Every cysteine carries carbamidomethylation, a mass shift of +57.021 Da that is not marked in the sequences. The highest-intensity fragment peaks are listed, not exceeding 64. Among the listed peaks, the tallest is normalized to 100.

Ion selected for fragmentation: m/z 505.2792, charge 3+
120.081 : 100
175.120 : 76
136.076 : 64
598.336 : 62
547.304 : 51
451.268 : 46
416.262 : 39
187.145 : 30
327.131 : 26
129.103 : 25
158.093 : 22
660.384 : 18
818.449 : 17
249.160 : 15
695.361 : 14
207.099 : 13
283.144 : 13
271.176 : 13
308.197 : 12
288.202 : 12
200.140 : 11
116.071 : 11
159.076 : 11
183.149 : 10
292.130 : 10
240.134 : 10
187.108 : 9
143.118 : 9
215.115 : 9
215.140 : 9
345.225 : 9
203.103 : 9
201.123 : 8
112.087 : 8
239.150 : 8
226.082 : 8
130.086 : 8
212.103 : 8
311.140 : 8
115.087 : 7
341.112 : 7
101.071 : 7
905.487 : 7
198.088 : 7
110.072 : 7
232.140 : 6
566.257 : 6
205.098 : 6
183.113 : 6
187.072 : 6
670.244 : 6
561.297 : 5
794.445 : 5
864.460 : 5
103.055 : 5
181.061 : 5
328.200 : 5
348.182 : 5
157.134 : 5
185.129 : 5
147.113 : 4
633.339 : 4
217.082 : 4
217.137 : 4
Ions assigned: 175.12 -> y1 +R, 232.14 -> y2 +G, 345.23 -> y3 +L, 416.26 -> y4 +A, 547.30 -> y5 +M, 660.38 -> y6 +L, 818.45 -> y8 +SA, 158.09 -> y1-NH3, 215.12 -> y2-NH3, 328.20 -> y3-NH3, 239.15 -> b2-H2O, 240.13 -> b2-NH3, 566.26 -> b5-NH3, 283.14 -> b5-H2O(2+), 633.34 -> b12-NH3(2+), 101.07 -> a1, 327.13 -> PND internal, 112.09 -> Imm-R-NH3
Top hit: QKPNDISALMALGR
ID confidence: secure, 99%
PTMs: none
Theoretical neutral mass: 1512.8082 Da
Precursor mass error: +5.0 ppm
Source protein: Tetratricopeptide repeat protein (HMPREF9195_00685, A0AA87NRW8)
Position in protein: 415-428
Precursor neutral mass: 1512.816 Da

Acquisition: The sample: material: cell pellet. The protease used was trypsin. Measured on Q Exactive.